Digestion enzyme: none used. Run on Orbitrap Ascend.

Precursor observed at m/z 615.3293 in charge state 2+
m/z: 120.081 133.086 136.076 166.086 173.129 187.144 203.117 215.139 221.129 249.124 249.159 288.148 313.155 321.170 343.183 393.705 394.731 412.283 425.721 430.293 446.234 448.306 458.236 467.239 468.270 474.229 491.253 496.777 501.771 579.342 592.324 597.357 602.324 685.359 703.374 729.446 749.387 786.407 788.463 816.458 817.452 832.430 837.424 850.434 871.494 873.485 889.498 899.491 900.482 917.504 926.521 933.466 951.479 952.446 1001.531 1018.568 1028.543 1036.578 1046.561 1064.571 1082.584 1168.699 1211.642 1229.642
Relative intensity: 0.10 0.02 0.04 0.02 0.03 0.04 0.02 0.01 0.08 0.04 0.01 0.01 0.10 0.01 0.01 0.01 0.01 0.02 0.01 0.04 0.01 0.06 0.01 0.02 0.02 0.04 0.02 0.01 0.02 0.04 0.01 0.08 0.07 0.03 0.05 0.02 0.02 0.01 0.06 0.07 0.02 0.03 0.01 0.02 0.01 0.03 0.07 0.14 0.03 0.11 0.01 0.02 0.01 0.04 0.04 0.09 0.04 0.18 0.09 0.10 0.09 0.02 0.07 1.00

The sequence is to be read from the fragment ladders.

For the precursor at m/z 615.3293 in charge state 2+, the neutral mass is 1228.644 Da.

In the b series, reading runs from the N-terminus and begins at a proton (1.007):
b2 288.148: +287.141 = possibly M + R, or T + W
b3 474.229: +186.081 = W
b4 602.324: +128.095 = K
b5 703.374: +101.050 = T
b6 816.458: +113.084 = L/I
b7 917.504: +101.046 = T
b8 1064.571: +147.067 = F
Subtracting water and the last b ion from MH+: 147.07 = F

What the steps support is <287.141>WKTLTFF; they leave the rest open. Read L as L or I.

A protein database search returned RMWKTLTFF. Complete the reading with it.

287.141: RM, 287.142 by calculation
Its calculated mass is 1228.643 Da, and the precursor gives 1228.644.

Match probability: 0.99
Fragment assignments: 120.081 is immonium F; 166.086 is y1; 288.148 is b2; 313.155 is y2; 343.183 is b5-H2O 2+; 446.234 is a3; 474.229 is b3; 602.324 is b4; 685.359 is b5-H2O; 703.374 is b5; 788.463 is a6; 816.458 is b6; 899.491 is b7-H2O; 900.482 is b7-NH3; 917.504 is b7; 1036.578 is a8; 1046.561 is b8-H2O; 1064.571 is b8